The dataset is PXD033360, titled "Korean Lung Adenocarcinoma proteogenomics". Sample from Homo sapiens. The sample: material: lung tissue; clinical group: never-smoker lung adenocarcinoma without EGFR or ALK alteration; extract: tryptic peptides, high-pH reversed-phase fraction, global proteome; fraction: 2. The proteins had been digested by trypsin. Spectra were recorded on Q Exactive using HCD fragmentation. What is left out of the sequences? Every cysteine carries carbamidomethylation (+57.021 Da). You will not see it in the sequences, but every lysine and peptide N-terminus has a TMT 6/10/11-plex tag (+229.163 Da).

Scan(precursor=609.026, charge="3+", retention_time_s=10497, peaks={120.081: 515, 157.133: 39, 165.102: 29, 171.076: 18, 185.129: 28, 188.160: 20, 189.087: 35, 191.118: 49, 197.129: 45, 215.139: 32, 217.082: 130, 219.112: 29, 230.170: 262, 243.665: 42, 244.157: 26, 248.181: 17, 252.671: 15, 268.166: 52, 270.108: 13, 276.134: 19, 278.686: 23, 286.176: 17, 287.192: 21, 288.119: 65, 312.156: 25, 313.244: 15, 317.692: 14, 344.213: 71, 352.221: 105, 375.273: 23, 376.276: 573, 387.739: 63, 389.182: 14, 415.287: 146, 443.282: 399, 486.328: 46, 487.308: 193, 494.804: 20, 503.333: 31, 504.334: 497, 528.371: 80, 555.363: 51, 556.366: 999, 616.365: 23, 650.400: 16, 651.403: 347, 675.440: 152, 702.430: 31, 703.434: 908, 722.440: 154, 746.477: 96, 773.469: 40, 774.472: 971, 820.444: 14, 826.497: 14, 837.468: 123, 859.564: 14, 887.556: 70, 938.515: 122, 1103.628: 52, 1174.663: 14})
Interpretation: GGVLFAITDAFQK
Estimated confidence: 99%
Competing matches: none in contention
Molecular formula: C80[13C]8H139N17[15N]2O22; Share of listed intensity explained: 92%; Backbone bonds with an ion: 12 of 12; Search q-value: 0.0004; Protein match: Collagen alpha-1(XV) chain (COL15A1, P39059); Residues: 104-116; Measured neutral mass: 1824.056 Da; Residues the ladder does not order: none
Identified fragments:
- 376.276: y1
- 504.334: y2
- 252.671: y2^2
- 651.403: y3
- 722.440: y4
- 837.468: y5
- 938.515: y6
- 287.192: b1
- 344.213: b2
- 443.282: b3
- 556.366: b4
- 703.434: b5
- 774.472: b6
- 887.556: b7
- 1103.628: b9
- 1174.663: b10
- 486.328: y2-H2O
- 487.308: y2-NH3
- 244.157: y2-NH3^2
- 317.692: y3-NH3^2
- 820.444: y5-NH3
- 415.287: a3
- 528.371: a4
- 675.440: a5
- 746.477: a6
- 859.564: a7
- 157.133: AI-CO internal
- 185.129: AI internal
- 189.087: TD-CO internal
- 191.118: FA-CO internal
- 197.129: IT-H2O internal
- 215.139: IT internal
- 217.082: TD internal
- 219.112: FA internal
- 268.166: AIT-H2O internal
- 270.108: TDA-H2O internal
- 276.134: FQ internal
- 286.176: AIT internal
- 288.119: TDA internal
- 120.081: immonium F
- 230.170: tag ion